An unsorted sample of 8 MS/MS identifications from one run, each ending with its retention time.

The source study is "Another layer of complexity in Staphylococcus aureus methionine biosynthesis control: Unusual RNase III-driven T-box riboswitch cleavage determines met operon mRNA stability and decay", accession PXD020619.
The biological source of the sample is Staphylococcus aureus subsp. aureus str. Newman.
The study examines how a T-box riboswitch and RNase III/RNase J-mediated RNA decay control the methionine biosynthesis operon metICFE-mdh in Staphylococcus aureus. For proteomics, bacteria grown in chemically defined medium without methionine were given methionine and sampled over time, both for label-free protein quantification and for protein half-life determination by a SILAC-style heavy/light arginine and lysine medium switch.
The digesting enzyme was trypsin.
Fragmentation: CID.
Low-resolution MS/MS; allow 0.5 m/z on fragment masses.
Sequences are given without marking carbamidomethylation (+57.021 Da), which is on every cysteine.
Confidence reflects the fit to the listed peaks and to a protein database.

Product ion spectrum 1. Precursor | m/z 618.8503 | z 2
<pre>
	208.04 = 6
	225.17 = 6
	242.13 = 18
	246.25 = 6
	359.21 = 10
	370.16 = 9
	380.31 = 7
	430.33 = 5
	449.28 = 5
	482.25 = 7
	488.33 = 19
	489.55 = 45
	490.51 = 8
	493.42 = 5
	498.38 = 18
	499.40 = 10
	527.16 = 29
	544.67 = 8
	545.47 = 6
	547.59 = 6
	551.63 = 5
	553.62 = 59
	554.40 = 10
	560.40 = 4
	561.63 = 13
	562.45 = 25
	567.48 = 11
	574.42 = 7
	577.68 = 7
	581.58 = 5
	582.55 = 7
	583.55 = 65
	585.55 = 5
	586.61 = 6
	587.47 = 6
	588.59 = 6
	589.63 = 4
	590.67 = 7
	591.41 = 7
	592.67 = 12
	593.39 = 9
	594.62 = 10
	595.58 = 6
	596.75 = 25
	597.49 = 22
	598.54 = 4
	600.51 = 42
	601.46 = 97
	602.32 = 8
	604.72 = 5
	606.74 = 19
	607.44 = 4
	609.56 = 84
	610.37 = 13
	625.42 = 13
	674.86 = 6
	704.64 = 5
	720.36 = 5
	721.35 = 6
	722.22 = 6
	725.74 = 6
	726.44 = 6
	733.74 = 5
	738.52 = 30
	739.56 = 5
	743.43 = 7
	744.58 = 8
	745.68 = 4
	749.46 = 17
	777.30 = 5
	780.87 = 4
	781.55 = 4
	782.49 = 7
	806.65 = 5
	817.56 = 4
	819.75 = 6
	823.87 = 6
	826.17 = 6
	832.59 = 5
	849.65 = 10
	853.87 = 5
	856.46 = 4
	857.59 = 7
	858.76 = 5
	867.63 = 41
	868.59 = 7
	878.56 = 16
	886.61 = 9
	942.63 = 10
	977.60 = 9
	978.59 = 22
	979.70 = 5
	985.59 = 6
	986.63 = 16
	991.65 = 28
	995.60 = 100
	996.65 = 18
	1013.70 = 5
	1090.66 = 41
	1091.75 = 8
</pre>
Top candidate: LQQELHEIVK
Posterior probability: 99%
Ions assigned: b2-NH3 = 225.17; b2 = 242.13; y2 = 246.25; y3 = 359.21; b3 or y6(2+) = 370.16; b4-NH3 = 482.25; y4 = 488.33; y8-H2O(2+) = 489.55; y8(2+) = 498.38; y9(2+) = 562.45; y5-H2O = 607.44; precursor-H2O(2+) = 609.56; y5 = 625.42; y6 = 738.52; y6 M+1 = 739.56; b6 = 749.46; y7 = 867.63; y7 M+1 = 868.59; b7 = 878.56; y8-H2O = 977.60; y8-NH3 = 978.59; y8-NH3 M+1 = 979.70; b8 = 991.65; y8 = 995.60; y8 M+1 = 996.65; b9 = 1090.66; b9 M+1 = 1091.75
Eluted at 47.5 min

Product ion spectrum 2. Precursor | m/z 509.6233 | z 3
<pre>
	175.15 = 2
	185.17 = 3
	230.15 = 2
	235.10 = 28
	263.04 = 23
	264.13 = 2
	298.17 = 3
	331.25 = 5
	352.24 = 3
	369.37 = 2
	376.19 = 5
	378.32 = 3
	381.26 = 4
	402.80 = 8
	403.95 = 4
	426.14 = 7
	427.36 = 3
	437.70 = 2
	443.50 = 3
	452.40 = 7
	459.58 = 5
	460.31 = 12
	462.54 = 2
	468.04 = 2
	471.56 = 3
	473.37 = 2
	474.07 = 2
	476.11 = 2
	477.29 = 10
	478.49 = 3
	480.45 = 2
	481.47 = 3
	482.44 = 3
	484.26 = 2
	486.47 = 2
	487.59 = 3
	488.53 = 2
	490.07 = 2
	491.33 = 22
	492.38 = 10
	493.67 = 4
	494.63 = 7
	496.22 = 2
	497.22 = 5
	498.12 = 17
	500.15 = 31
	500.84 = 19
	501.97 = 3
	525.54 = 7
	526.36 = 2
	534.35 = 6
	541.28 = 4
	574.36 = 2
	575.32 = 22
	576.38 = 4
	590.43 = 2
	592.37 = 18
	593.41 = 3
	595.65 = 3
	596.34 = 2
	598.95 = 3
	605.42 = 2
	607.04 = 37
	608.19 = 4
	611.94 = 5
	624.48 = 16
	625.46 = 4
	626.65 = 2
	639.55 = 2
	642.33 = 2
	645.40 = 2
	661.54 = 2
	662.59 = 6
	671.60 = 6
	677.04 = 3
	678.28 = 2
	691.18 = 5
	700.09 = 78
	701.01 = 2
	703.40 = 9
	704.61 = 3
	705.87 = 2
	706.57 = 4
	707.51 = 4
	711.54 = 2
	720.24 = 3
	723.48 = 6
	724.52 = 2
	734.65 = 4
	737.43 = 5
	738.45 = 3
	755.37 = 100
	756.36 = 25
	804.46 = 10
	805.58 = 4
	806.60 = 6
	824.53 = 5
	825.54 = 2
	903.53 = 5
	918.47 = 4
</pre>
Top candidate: KGEPIVVTKDEGVR
Posterior probability: 99%
Ions assigned: y1 = 175.15; b5(2+) or y7-H2O(3+) = 263.04; y3 = 331.25; y7(2+) = 402.80; y4 = 460.31; b9(2+) = 477.29; y5 = 575.32; y5 M+1 = 576.38; y11(2+) = 607.04; b6 = 624.48; b6 M+1 = 625.46; y13(2+) = 700.09; y6 = 703.40; b7 = 723.48; b7 M+1 = 724.52; y7 = 804.46; y7 M+1 = 805.58; b8 = 824.53; b8 M+1 = 825.54; y8 = 903.53
Eluted at 32.6 min

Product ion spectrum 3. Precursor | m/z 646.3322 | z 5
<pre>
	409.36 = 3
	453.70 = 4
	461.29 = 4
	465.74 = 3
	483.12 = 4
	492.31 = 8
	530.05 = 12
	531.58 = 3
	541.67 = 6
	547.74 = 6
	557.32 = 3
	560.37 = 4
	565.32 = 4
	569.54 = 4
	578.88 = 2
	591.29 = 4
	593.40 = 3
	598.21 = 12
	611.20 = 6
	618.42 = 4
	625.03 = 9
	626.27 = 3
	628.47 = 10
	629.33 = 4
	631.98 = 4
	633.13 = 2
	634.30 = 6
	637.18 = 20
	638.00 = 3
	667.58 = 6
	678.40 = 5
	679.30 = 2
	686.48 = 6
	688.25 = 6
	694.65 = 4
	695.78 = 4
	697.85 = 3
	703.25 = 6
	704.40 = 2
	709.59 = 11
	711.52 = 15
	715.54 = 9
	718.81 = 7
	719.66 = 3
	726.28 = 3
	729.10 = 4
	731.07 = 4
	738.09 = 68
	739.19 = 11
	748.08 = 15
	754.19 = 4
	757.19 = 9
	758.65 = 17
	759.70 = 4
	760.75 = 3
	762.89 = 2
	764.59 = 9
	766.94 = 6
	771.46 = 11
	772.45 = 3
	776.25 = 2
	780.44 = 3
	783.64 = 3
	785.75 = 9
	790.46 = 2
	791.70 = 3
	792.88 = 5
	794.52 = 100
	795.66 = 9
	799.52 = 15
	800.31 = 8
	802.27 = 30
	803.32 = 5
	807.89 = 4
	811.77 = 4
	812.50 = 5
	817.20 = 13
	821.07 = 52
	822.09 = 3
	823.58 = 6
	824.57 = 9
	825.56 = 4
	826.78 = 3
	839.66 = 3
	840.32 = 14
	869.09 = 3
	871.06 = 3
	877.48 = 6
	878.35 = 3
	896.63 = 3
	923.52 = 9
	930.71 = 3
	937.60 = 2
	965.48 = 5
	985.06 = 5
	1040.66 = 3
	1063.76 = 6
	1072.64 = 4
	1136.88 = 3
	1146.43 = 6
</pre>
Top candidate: KLEHQDRIDIPELPEDAGSFLIIHQGEQ
Posterior probability: 99%
Ions assigned: y4 = 461.29; y5 = 598.21; b10(2+) = 625.03; y6 = 711.52; b19(3+) = 715.54; b12(2+) = 738.09; b13(2+) = 794.52; b21(3+) = 802.27; y15(2+) = 821.07; y7 = 824.57; y7 M+1 = 825.56; b24(3+) = 923.52; y8 = 937.60
Eluted at 116.8 min

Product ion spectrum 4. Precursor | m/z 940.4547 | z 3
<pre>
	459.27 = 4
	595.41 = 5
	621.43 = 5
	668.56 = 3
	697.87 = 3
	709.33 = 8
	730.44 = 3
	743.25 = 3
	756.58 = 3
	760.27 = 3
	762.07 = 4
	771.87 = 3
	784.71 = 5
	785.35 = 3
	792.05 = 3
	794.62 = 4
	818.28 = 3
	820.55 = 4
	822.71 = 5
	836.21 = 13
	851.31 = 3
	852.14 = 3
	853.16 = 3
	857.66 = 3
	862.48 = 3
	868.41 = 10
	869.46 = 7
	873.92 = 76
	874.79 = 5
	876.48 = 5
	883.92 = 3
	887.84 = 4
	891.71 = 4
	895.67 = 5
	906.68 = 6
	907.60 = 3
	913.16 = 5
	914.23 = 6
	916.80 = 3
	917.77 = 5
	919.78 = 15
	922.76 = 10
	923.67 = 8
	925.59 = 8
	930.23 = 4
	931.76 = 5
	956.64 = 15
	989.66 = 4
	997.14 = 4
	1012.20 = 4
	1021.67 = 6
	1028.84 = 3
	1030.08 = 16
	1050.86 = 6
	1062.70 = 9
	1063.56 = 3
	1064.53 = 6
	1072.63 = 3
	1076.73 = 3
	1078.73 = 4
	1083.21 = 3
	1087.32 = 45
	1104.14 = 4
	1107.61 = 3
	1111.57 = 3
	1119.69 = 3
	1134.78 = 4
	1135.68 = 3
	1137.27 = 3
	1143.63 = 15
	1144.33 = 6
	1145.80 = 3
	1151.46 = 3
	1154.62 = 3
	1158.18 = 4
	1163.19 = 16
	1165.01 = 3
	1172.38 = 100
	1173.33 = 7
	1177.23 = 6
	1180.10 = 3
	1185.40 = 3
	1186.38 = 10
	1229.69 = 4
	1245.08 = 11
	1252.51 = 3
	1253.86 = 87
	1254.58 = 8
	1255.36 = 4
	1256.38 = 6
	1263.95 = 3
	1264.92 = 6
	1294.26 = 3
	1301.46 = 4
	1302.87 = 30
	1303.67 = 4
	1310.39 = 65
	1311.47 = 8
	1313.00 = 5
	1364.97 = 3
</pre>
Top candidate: TVLYGLNFSEEDFNKPINDFSGGQK
Posterior probability: 99%
Ions assigned: y22(3+) = 836.21; y23(3+) = 873.92; b16-NH3(2+) = 919.78; y17(2+) = 956.64; y18(2+) = 1030.08; y10 = 1062.70; y10 M+1 = 1063.56; y19(2+) = 1087.32; y20(2+) = 1143.63; y21-H2O(2+) = 1163.19; y21(2+) or b20(2+) = 1172.38; y22(2+) = 1253.86; y23(2+) = 1310.39
Eluted at 122.4 min

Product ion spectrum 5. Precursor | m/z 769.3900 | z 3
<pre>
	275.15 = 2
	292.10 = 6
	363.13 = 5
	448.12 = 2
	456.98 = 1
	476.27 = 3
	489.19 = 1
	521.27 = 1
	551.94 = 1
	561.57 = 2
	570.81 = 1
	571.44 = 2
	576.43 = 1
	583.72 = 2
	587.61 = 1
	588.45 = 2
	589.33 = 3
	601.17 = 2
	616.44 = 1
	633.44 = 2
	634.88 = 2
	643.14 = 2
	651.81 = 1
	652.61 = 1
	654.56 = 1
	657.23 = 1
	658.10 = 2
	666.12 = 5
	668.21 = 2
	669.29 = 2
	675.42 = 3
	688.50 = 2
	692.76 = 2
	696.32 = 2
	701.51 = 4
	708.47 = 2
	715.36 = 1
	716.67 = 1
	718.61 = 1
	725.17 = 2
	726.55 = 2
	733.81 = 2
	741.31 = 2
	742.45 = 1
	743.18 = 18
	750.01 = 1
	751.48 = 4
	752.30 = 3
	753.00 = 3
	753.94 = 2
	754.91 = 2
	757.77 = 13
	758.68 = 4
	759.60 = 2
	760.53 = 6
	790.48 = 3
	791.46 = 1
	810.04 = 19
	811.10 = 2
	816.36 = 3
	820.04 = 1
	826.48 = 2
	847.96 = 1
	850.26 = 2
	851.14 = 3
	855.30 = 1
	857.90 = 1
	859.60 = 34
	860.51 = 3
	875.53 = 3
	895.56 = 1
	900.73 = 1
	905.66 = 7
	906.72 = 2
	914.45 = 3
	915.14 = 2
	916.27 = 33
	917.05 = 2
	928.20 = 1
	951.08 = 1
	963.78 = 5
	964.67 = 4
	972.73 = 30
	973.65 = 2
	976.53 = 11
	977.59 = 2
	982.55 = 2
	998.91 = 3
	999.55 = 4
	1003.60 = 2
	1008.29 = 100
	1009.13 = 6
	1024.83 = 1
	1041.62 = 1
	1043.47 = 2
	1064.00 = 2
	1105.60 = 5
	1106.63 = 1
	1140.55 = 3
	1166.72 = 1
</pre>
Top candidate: YQALLVNRNEEADDSVTIAGK
Posterior probability: 99%
Ions assigned: b2 = 292.10; b3 = 363.13; b4 = 476.27; b5 = 589.33; y7 = 675.42; b6 = 688.50; b12(2+) = 701.51; y14(2+) = 753.00; y8 = 790.48; y8 M+1 = 791.46; y15(2+) = 810.04; b14(2+) = 816.36; y16(2+) = 859.60; y17(2+) = 916.27; y18(2+) = 972.73; y10 = 976.53; y10 M+1 = 977.59; y19(2+) = 1008.29; y11 = 1105.60; y11 M+1 = 1106.63
Eluted at 73.6 min

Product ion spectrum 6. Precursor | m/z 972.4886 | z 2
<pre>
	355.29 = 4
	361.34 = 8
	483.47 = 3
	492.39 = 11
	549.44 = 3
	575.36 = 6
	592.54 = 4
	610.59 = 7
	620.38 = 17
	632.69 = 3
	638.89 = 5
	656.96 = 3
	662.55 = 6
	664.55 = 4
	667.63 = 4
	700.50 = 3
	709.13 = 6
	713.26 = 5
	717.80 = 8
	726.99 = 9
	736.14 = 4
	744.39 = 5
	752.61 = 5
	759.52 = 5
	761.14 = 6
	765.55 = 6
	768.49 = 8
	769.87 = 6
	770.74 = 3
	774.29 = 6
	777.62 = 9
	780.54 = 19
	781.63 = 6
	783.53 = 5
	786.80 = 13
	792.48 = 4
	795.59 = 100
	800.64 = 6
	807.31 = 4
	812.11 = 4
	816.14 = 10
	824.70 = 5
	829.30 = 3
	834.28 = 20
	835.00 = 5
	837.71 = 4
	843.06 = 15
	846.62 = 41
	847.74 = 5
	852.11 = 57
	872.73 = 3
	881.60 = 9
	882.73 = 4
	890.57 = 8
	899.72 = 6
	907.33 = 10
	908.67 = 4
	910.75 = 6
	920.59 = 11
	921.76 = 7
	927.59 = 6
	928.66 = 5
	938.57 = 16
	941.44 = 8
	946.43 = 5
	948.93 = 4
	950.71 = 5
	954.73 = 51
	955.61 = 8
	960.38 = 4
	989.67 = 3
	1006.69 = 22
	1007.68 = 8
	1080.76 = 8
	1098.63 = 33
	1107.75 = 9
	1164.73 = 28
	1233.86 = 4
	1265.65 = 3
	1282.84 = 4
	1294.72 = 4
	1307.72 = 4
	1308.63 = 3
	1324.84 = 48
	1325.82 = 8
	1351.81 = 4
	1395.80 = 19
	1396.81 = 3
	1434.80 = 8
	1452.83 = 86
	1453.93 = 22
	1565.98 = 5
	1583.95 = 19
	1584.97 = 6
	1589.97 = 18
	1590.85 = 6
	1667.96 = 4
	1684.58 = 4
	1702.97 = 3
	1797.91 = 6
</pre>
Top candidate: LQLHGACGTCPSSTITLK
Posterior probability: 99%
Ions assigned: b3 = 355.29; y3 = 361.34; b4 = 492.39; b5 = 549.44; a6 = 592.54; b6 = 620.38; y6 = 662.55; y14(2+) or b14-H2O(2+) = 726.99; a7 = 752.61; b7 = 780.54; b7 M+1 = 781.63; y15(2+) = 795.59; b16(2+) or y16-H2O(2+) = 843.06; y8 = 846.62; y8 M+1 = 847.74; y16(2+) = 852.11; y17-H2O(2+) = 907.33; b9-H2O = 920.59; b9-H2O M+1 = 921.76; b9 = 938.57; y9-NH3 = 989.67; y9 = 1006.69; y9 M+1 = 1007.68; b10-H2O = 1080.76; b10 = 1098.63; y10 = 1107.75; y11 = 1164.73; b12-NH3 = 1265.65; b12 = 1282.84; y12-NH3 = 1307.72; y12-NH3 M+1 = 1308.63; y12 = 1324.84; y12 M+1 = 1325.82; b13-H2O = 1351.81; y13 = 1395.80; y13 M+1 = 1396.81; y14-H2O = 1434.80; y14 = 1452.83; y14 M+1 = 1453.93; b15 = 1583.95; b15 M+1 = 1584.97; y15 = 1589.97; y15 M+1 = 1590.85; b16-NH3 = 1667.96; y16 = 1702.97; b17 = 1797.91
Eluted at 58.7 min

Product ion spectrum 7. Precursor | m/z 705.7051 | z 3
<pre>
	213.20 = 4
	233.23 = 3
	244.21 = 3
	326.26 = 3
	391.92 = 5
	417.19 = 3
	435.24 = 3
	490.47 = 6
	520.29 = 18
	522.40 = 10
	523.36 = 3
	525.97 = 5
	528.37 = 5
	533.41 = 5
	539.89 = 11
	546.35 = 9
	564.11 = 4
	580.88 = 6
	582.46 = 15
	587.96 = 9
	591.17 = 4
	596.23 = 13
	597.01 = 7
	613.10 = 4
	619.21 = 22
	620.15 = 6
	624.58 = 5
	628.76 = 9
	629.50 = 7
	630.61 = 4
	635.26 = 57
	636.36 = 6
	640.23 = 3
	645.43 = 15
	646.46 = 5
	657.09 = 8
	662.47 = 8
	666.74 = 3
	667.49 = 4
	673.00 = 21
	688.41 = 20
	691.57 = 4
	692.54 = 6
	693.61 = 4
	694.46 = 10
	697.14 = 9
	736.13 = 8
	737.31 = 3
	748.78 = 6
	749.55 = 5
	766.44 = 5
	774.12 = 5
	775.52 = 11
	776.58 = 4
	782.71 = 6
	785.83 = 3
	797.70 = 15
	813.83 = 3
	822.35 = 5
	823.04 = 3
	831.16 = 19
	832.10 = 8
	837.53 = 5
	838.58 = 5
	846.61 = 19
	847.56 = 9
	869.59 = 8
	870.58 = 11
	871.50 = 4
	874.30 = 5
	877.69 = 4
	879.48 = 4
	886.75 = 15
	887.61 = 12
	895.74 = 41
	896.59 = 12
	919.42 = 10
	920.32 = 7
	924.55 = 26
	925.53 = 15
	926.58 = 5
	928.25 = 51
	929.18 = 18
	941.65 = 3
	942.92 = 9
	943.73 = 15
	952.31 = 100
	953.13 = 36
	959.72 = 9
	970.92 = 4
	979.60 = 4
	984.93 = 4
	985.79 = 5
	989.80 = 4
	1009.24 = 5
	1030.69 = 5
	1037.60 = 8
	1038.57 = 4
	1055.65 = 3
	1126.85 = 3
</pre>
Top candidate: VLIENEKDHLSAEDVYLK
Posterior probability: 99%
Ions assigned: b2 = 213.20; b3 = 326.26; y4 = 522.40; y4 M+1 = 523.36; b9(2+) = 539.89; b10(2+) = 596.23; y16(3+) = 635.26; y11(2+) = 645.43; y17(3+) = 673.00; y6 = 766.44; b14(2+) = 797.70; y14(2+) = 831.16; y7 = 837.53; y15(2+) = 895.74; b16-H2O(2+) = 919.42; y8 = 924.55; y8 M+1 = 925.53; b16(2+) = 928.25; y16(2+) = 952.31; y9 = 1037.60; y9 M+1 = 1038.57
Eluted at 77.0 min

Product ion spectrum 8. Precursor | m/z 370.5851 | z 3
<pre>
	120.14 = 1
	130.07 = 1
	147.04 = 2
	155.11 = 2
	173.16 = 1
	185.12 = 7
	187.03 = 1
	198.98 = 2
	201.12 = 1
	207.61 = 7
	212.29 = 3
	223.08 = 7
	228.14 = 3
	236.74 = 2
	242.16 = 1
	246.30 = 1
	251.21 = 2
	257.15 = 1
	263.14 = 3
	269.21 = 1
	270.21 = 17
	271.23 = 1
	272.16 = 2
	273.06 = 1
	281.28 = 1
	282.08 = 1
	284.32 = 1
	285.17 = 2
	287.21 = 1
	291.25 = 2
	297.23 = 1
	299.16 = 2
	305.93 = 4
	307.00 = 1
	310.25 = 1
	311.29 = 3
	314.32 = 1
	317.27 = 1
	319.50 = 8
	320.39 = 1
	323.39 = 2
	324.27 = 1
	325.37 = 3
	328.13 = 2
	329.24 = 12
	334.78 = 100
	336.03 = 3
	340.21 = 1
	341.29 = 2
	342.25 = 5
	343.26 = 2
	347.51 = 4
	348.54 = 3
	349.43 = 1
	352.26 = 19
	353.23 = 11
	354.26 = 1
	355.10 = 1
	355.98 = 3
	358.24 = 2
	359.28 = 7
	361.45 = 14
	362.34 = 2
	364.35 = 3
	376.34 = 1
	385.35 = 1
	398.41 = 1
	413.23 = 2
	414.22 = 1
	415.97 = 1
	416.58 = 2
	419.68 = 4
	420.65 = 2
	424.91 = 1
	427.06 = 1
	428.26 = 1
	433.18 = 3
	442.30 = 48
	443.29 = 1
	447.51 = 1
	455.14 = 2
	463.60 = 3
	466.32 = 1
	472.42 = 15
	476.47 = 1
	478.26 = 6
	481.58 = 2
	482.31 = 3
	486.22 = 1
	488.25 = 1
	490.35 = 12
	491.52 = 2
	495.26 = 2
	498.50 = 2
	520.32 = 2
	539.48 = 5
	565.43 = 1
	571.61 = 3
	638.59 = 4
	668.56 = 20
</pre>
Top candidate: RATIPVLIVK
Posterior probability: 99%
Ions assigned: b2 = 228.14; b5(2+) = 270.21; b3 = 329.24; y6(2+) = 334.78; y3-H2O = 341.29; y3 = 359.28; b4 = 442.30; b4 M+1 = 443.29; y4 = 472.42; b5 = 539.48; y5 = 571.61; b6 = 638.59; y6 = 668.56
Eluted at 59.5 min